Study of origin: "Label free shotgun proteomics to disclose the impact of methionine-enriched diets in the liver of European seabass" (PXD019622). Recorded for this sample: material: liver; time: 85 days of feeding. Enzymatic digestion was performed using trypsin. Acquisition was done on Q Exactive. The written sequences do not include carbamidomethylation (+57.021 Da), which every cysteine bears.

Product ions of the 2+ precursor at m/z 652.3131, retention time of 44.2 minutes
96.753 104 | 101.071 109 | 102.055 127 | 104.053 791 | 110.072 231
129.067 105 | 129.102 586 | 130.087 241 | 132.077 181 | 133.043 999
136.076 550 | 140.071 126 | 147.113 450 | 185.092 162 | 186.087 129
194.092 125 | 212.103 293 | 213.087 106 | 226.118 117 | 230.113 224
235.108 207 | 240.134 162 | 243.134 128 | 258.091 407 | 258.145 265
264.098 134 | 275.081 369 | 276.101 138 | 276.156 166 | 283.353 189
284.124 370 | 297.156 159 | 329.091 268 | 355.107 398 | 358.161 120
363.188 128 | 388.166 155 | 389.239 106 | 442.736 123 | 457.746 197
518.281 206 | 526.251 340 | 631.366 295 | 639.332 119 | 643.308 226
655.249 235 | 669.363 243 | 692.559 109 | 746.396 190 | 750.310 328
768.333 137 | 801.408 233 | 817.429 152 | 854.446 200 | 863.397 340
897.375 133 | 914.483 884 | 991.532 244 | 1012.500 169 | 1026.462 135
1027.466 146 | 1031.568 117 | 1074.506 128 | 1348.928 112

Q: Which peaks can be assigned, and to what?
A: 147.113 (y(1)+), 276.156 (y(2)+), 389.239 (y(3)+), 518.281 (y(4)+), 631.366 (y(5)+), 746.396 (y(6)+), 817.429 (y(7)+), 914.483 (y(8)+), 457.746 (y(8)++), 1074.506 (y(9)+), 230.113 (b(2)+), 129.102 (y(1)-H2O+), 130.087 (y(1)-NH3+), 258.145 (y(2)-H2O+), 212.103 (b(2)-H2O+), 213.087 (b(2)-NH3+), 655.249 (b(6)-H2O+), 768.333 (b(7)-H2O+), 897.375 (b(8)-H2O+), 101.071 (a(1)+), 643.308 (prec-H2O++), 284.124 (internal PAD), 358.161 (internal DIE), 526.251 (internal PADIE), 639.332 (internal PADIEI), 102.055 (Imm-E), 133.043 (Imm-C(cam))

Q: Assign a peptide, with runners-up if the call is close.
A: QTCPADIEIEK, 0.99

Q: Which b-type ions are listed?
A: b2.

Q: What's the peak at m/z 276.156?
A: m/z 276.156 = y(2)+; the last 2 residues (EK), charge 1+.

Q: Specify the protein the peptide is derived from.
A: Chloride intracellular channel protein (clic2, A0A8C4E1F8), residues 229 to 239.